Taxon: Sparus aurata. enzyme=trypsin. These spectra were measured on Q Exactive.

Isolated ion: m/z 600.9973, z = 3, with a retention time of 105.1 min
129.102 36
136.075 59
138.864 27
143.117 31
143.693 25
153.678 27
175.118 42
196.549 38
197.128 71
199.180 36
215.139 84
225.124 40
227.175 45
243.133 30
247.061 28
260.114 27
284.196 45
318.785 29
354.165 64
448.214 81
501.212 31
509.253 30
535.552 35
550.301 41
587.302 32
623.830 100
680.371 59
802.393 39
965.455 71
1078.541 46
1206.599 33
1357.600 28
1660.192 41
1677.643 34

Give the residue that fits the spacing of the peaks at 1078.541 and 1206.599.
They sit 128.058 apart, and that matches glutamine (Q) (residue mass 128.059).

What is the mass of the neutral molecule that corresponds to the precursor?
Computed: 1799.970 Da. Method: (m/z − 1.00728) × 3.

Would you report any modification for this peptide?
No, none.

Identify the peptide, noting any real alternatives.
ILGIPTQLYSQHFQR
Chance of being right: 99%
Other possibilities: none in contention

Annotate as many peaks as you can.
  175.118 y1
  587.302 y4
  802.393 y6
  965.455 y7
  1078.541 y8
  1206.599 y9
  227.175 b2
  284.196 b3
  199.180 a2
  136.075 immonium Y